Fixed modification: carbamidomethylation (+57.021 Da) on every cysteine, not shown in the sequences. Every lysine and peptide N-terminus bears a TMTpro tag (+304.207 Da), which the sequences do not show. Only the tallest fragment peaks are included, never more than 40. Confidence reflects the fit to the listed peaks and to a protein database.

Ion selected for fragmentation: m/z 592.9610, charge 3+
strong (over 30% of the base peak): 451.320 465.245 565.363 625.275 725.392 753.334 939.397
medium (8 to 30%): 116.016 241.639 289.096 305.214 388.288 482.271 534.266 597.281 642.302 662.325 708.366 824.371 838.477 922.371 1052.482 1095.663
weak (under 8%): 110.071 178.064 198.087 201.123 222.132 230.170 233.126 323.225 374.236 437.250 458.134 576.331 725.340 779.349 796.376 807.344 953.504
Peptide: CCQADLCNK - 99%
Modifications: only the fixed ones
Monoisotopic mass: 1775.8614 Da
Share of listed intensity explained: 74%
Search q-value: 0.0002
Measured neutral mass: 1775.861 Da
Order not fixed by the main ion series: none
Peak labels:
289.096 → int. CQ
305.214 → tag ion
437.250 → a1+
451.320 → y1+
465.245 → b1+
565.363 → y2+
597.281 → a2+
625.275 → b2+
708.366 → y3-NH3+
725.340 → a3+
725.392 → y3+
753.334 → b3+
796.376 → a4+
807.344 → b4-NH3+
824.371 → b4+
838.477 → y4+
922.371 → b5-NH3+
939.397 → b5+
953.504 → y5+
1052.482 → b6+

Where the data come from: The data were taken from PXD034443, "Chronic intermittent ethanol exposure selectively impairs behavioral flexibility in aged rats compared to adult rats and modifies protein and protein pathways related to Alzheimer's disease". The sample originates from Rattus norvegicus. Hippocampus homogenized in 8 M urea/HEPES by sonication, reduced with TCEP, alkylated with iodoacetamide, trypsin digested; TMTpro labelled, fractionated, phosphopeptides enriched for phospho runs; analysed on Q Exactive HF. Sample details: material: hippocampus; time: young adult (8 weeks old at start); tmt mix: ethanol gavage and water gavage rats; fraction: 24. Cleaved with trypsin. The instrument used was Q Exactive HF.